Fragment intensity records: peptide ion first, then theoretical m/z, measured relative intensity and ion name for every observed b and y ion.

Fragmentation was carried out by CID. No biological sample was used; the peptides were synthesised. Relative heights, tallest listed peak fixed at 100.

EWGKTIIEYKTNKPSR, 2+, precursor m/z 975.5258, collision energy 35
316.129	1	b2
359.204	25	y3
373.151	2	b3
487.299	16	y4
497.277	1	y8++
501.246	3	b4
601.342	19	y5
602.293	15	b5
618.341	3	y10++
674.883	2	y11++
675.359	2	b11++
702.389	75	y6
715.377	13	b6
725.407	17	y12++
789.454	24	y13++
796.428	2	b13++
817.965	77	y14++
828.461	12	b7
830.484	44	y7
888.470	3	b15++
911.005	93	y15++
957.504	69	b8
993.548	90	y8
1120.567	10	b9
1122.590	96	y9
1235.674	100	y10
1248.662	13	b10
1348.758	52	y11
1349.710	47	b11
1449.806	64	y12
1463.753	9	b12
1577.901	1	y13
1591.848	16	b13
1634.922	4	y14
1688.901	1	b14
1775.933	2	b15
1821.002	1	y15

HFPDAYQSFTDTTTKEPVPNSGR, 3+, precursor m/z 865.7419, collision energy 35
249.111	1	b4++
284.629	1	b5++
285.135	11	b2
315.172	1	y6++
366.161	1	b6++
382.187	1	b3
428.220	1	y8++
430.190	1	b7++
433.215	1	y4
492.267	1	y9++
497.214	1	b4
530.268	5	y5
547.241	1	b9++
568.251	1	b5
629.337	1	y6
643.839	3	y12++
655.278	1	b11++
701.352	3	y13++
726.389	12	y7
731.315	1	b6
751.876	2	y14++
756.326	2	b13++
825.410	2	y15++
855.432	5	y8
859.373	1	b7
935.418	5	b16++
946.405	1	b8
983.527	2	y9
1014.487	1	y18++
1050.006	6	y19++
1082.005	1	b19++
1084.575	1	y10
1093.474	1	b9
1107.519	2	y20++
1156.046	100	y21++
1182.543	1	b21++
1185.622	1	y11
1194.521	1	b10
1211.053	1	b22++
1229.580	7	y22++
1286.670	2	y12
1309.548	1	b11
1401.697	1	y13
1410.596	1	b12
1502.745	1	y14
1511.644	1	b13
1612.691	1	b14
1649.813	1	y15
1740.786	1	b15

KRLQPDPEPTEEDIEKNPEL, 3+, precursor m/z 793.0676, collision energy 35
261.145	1	y2
285.203	1	b2
312.203	1	b5++
358.197	14	y3
365.193	1	y6++
369.716	10	b6++
398.287	1	b3
418.243	1	b7++
472.240	5	y4
479.248	1	y8++
482.764	8	b8++
526.346	8	b4
531.291	1	b9++
581.814	3	b10++
600.335	10	y5
608.291	1	y10++
623.399	1	b5
646.336	13	b11++
707.341	28	y12++
710.857	21	b12++
729.378	15	y6
738.426	100	b6
768.370	23	b13++
820.388	81	y14++
824.912	22	b14++
835.478	1	b7
842.462	9	y7
889.434	22	b15++
926.428	7	y16++
953.481	20	b16++
957.489	8	y8
964.521	27	b8
990.458	1	y17++
1010.503	32	b17++
1047.000	2	y18++
1059.029	2	b18++
1061.574	1	b9
1086.531	7	y9
1123.550	14	b19++
1125.050	8	y19++
1162.621	1	b10
1215.574	3	y10
1291.664	1	b11
1316.622	1	y11
1413.674	6	y12
1420.707	1	b12
1535.734	1	b13
1542.717	1	y13
1639.770	2	y14
1648.818	1	b14
1777.860	1	b15

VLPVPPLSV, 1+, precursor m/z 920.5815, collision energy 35
310.213	1	b3
318.202	1	y3
409.281	1	b4
415.255	2	y4
506.334	1	b5
512.308	100	y5
603.386	1	b6
611.376	1	y6
708.429	56	y7
716.471	7	b7
803.503	12	b8
821.513	1	y8

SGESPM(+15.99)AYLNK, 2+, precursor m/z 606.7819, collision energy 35
261.156	16	y2
274.103	14	b3
361.135	28	b4
374.240	40	y3
378.191	1	y6++
426.718	24	y7++
458.188	2	b5
470.234	20	y8++
534.755	10	y9++
537.303	24	y4
563.266	4	y10++
676.261	11	b7
755.376	4	y6
839.324	33	b8
852.428	100	y7
939.460	64	y8
952.408	23	b9
1066.451	12	b10
1068.503	4	y9
1125.525	1	y10